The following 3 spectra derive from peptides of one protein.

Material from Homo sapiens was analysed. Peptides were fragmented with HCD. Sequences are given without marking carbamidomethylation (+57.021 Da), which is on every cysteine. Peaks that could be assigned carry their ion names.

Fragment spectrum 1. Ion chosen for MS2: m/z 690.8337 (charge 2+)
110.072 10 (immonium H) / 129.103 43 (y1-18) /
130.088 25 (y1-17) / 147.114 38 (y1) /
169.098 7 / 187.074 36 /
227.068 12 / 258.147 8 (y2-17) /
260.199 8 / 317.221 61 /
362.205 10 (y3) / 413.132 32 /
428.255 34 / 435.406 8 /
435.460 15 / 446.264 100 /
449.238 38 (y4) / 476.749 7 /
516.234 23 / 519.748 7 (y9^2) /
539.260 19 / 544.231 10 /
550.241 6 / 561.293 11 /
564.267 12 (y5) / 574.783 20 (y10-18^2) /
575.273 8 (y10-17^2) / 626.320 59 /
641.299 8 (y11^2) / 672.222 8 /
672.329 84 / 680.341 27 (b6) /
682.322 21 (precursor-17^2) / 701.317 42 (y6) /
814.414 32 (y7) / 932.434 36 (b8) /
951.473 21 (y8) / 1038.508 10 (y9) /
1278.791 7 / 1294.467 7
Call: VDQSHLHDSSQK (0.99)

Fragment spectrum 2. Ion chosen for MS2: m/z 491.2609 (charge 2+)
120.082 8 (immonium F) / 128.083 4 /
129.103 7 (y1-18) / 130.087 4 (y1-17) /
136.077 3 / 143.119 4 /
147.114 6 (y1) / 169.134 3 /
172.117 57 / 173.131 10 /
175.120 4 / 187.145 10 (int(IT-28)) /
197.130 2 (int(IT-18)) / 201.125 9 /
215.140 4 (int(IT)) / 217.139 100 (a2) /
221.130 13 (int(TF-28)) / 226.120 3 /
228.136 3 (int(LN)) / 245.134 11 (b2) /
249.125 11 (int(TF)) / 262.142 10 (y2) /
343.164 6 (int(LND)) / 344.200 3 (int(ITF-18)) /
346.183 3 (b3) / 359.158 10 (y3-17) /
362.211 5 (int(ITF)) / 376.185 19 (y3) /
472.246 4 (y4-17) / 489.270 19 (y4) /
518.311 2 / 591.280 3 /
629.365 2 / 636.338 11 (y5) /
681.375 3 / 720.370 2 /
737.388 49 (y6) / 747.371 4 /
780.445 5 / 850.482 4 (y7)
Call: MITFLNDK (0.99)

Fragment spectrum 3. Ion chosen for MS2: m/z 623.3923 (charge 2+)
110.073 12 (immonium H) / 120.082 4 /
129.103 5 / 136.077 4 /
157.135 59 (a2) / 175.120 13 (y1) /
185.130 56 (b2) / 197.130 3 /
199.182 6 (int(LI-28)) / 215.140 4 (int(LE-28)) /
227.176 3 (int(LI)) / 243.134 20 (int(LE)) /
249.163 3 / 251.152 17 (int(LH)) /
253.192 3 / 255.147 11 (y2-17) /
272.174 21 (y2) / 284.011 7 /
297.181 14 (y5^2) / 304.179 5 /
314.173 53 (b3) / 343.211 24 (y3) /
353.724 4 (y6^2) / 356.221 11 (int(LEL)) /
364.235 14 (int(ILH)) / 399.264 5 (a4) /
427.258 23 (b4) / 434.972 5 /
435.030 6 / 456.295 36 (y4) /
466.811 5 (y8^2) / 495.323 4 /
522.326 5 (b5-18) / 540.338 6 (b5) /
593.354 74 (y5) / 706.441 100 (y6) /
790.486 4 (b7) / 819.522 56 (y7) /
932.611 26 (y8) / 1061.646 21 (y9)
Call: ALELILHLAPR (0.99)

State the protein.
Phosphoinositide 3-kinase regulatory subunit 4 (PIK3R4, Q99570).

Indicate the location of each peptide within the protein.
ALELILHLAPR (398-408), MITFLNDK (581-588), VDQSHLHDSSQK (805-816).

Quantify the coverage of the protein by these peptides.
31 of 1358 residues (2%).